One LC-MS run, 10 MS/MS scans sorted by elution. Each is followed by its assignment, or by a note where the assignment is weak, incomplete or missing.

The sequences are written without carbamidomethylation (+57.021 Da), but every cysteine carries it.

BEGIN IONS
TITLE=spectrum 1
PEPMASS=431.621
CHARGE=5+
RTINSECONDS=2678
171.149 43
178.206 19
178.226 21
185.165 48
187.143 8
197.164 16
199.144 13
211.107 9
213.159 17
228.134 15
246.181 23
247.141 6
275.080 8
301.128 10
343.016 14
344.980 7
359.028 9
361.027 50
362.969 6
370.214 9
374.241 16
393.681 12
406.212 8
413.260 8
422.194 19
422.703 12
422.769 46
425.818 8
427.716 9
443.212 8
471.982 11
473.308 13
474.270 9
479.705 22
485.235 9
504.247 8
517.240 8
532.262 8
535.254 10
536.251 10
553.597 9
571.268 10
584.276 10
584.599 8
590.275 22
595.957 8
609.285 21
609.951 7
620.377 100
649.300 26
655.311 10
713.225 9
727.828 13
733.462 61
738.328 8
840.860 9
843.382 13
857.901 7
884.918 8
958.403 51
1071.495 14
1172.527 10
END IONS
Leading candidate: IVVQK(+114.04)YHTIN(+0.98)GHNCEVK (confidence 75%)
Measured neutral mass: 2153.069 Da
What each peak is: a2 185.165 | b2 213.159 | y2 246.181 | y6++ 393.681 | y7++ 422.194 | y8++ 479.705 | y4-H2O 517.240 | y4 535.254 | y9++ 536.251 | y5 649.300 | y11++ 655.311 | y12-H2O++ 727.828 | y7 843.382 | y13++ 857.901 | y8 958.403 | y9 1071.495 | y10 1172.527

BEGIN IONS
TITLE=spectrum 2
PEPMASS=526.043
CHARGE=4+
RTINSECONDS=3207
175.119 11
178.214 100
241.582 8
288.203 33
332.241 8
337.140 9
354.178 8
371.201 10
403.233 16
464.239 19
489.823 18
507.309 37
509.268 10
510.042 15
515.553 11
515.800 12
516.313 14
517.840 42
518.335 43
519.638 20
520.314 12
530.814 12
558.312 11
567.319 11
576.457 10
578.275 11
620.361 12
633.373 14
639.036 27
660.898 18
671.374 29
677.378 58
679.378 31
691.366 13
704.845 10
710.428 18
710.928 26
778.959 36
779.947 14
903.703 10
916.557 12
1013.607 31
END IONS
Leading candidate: AN(+0.98)GTTVHVGIHPSK(+114.04)VVITR (confidence 65%)
Measured neutral mass: 2100.143 Da
What each peak is: y1 175.119 | y8++ 507.309 | y13+++ 519.638 | y9-NH3++ 567.319 | y17+++ 639.036 | y11++ 660.898 | y18+++ 677.378 | y12++ 710.428 | y12++ isotope 710.928 | y13++ 778.959 | y7 916.557 | y8 1013.607

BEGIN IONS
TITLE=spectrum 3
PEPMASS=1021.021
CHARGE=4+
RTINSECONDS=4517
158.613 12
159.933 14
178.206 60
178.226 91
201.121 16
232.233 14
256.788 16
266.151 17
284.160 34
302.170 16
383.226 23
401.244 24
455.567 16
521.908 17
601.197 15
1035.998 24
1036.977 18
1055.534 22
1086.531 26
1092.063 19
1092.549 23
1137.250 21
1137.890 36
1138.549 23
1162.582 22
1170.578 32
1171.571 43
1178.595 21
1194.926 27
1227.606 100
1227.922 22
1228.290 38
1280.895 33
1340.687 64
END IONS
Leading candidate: VTTVVATPGQGPDRPQEVSYTDTK(+114.04)VIGN(+0.98)GSFGVVYQAK (confidence 60%)
Measured neutral mass: 4080.055 Da
What each peak is: b2 201.121 | b3-H2O 284.160 | b3 302.170 | b4-H2O 383.226 | b4 401.244 | y10 1055.534 | b21++ 1092.549 | y31+++ 1137.250 | y11 1170.578 | y11 isotope 1171.571 | y12 1227.606 | y13 1340.687

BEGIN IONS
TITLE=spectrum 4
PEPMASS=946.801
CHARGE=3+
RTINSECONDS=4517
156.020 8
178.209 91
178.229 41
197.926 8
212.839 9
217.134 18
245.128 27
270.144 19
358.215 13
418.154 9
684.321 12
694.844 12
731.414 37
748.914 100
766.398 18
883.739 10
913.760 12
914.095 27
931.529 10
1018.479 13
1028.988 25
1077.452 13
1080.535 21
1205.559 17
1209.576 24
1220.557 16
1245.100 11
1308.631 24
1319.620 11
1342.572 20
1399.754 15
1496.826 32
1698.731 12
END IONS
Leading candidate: PFLTESYSSSQDPPEK(+114.04)SIPICTLK (confidence 90%)
Chemical formula: C125H196N30O43S | Measured neutral mass: 2837.381 Da
What each peak is: a2 217.134 | b2 245.128 | b3 358.215 | y6 731.414 | y12++ 748.914 | y8 931.529 | b12 1342.572 | y11 1399.754 | y12 1496.826

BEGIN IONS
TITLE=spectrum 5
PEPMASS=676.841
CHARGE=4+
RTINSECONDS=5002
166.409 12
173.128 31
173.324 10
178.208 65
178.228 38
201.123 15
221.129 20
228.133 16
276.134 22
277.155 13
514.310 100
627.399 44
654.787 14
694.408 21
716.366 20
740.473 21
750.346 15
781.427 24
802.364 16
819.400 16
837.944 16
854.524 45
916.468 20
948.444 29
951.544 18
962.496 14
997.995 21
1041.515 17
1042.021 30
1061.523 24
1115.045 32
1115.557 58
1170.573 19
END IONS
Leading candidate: VTFQFSYGTK(+114.04)ETSYGLSFFKPR (confidence 90%)
Chemical formula: C127H182N30O36 | Measured neutral mass: 2703.335 Da
What each peak is: a2 173.128 | b2 201.123 | y5 694.408 | y12++ 716.366 | y6 781.427 | y15++ 916.468 | y8 951.544 | y16++ 997.995 | y17++ 1041.515 | y17++ isotope 1042.021 | y18++ 1115.045 | y19-NH3++ 1170.573

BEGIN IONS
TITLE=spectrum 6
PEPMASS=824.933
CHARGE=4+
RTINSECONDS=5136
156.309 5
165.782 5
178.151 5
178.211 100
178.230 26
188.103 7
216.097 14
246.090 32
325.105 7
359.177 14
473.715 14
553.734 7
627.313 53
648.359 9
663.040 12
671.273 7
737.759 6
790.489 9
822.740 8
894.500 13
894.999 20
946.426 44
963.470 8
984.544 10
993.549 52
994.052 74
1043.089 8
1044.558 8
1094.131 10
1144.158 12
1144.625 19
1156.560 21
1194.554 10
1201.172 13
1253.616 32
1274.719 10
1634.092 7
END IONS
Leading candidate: NTN(+0.98)GSQFFITTVPTPHLDGK(+114.04)HVVFGQVIK (confidence 55%)
Measured neutral mass: 3295.703 Da
What each peak is: a2 188.103 | b2 216.097 | y7 790.489 | y15++ 894.500 | y15++ isotope 894.999 | y17-H2O++ 984.544 | y17++ 993.549 | y17++ isotope 994.052 | y18++ 1043.089 | b11-H2O 1194.554

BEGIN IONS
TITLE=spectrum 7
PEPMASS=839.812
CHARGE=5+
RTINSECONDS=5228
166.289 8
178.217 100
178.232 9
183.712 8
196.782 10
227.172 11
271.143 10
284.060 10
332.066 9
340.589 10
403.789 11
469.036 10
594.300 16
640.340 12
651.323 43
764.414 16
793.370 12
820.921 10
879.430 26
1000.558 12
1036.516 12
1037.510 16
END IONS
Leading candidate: ETHASAPVK(+114.04)MLPTYVCATPDGTEKGDFLALDLGGTNFR with an M+1 precursor (confidence 35%); ETHASAPVKMLPTYVCATPDGTEK(+114.04)GDFLALDLGGTNFR with an M+1 precursor (confidence 25%)
The fragments leave the site open.
Measured neutral mass: 4194.024 Da (M+1 peak)
What each peak is (first sequence): y5 594.300 | y6 651.323 | y7 764.414 | b8 793.370 | b14++ 820.921 | y8 879.430 | b18++ 1036.516

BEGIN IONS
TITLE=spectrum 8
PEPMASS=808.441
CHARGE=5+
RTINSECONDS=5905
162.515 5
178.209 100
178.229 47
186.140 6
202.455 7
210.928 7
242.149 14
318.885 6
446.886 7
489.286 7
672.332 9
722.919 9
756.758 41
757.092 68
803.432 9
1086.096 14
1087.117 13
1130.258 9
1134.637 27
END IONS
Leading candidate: LQPASSSK(+114.04)LPAFSPLMPPAVISQMLLLDNPHKEPIR with an M+1 precursor (confidence 60%)
Measured neutral mass: 4037.169 Da (M+1 peak)
What each peak is: b2 242.149 | internal-PASSSK(+114.04) 672.332 | y12++ 722.919 | y20+++ 756.758 | y20+++ isotope 757.092 | y19++ 1086.096 | y20++ 1134.637

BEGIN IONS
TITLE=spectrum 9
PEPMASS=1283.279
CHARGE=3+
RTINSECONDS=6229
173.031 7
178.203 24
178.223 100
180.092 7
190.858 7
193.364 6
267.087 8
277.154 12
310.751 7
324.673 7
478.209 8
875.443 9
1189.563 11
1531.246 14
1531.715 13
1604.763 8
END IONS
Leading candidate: LYVTYFGGDEAAGLEADLECK(+114.04)QIWQNLGLDDTK with an M+1 precursor (confidence 55%)
Measured neutral mass: 3846.815 Da (M+1 peak)
What each peak is: b2 277.154 | y4 478.209 | y8 875.443 | y10 1189.563

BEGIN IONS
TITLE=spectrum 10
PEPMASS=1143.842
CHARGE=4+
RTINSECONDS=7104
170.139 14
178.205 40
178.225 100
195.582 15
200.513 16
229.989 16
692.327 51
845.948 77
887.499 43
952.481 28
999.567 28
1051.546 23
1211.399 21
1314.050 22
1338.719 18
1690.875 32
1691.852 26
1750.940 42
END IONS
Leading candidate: NIPPYFVALVPQEEELDDQK(+114.04)IQVTPPGFQLVFLPFADDK with an M+1 precursor (confidence 60%)
Measured neutral mass: 4571.339 Da (M+1 peak)
What each peak is: y6 692.327 | y15++ 845.948 | y8 952.481 | y9 1051.546 | y15 1690.875

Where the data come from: The sample was taken from Homo sapiens. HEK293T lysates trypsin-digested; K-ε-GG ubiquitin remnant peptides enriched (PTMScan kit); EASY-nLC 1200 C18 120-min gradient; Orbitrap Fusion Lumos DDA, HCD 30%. Conditions of this sample: strain: HEK293T; material: cells; genotype: mysterin RING finger mutant (H4014N) overexpression; extract: K-ε-GG ubiquitin remnant peptide enrichment. Proteolysis was carried out with trypsin. Acquisition details: instrument Orbitrap Fusion Lumos, fragmentation HCD.